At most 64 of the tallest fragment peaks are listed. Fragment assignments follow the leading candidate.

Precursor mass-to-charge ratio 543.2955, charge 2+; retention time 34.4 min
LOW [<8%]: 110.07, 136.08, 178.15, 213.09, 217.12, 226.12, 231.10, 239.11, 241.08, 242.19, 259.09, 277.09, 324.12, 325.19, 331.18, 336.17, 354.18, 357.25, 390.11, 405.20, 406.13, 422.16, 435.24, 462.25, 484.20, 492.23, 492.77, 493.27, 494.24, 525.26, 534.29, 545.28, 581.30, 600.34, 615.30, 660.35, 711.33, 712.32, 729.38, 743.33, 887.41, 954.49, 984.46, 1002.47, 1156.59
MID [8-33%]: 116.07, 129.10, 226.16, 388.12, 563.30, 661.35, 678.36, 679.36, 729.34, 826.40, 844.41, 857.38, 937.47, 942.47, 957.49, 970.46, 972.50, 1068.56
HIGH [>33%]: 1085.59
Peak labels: 242.19 is b2; 357.25 is y3; 534.29 is precursor-H2O^2; 600.34 is y5; 615.30 is b5; 711.33 is b6-H2O; 712.32 is b6-NH3; 729.34 is b6; 729.38 is y6; 826.40 is b7; 844.41 is y7; 937.47 is b8-NH3; 954.49 is b8; 957.49 is y8; 1085.59 is precursor
Best match: KLDEENPKI
Estimated confidence: 99%
Theoretical neutral mass: 1084.5764 Da
Precursor error: +0.0 ppm
Intensity explained: 41%
Backbone bonds with an ion: 8 of 8
Precursor neutral mass: 1084.576 Da
Order not fixed by the main ion series: none
Probably co-isolated: EEM[Oxidation]PQVHTP (2+), giving 116.07 is y1; 217.12 is y2; 259.09 is b2; 354.18 is y3; 406.13 is b3; 581.30 is y5; 678.36 is y6

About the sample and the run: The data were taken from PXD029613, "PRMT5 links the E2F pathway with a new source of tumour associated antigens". Species: Homo sapiens. Sample conditions: strain: HCT116; material: colon cancer cells. Keep in mind that nobody digested this sample with a protease before measuring it. Instrument: Orbitrap Fusion Lumos.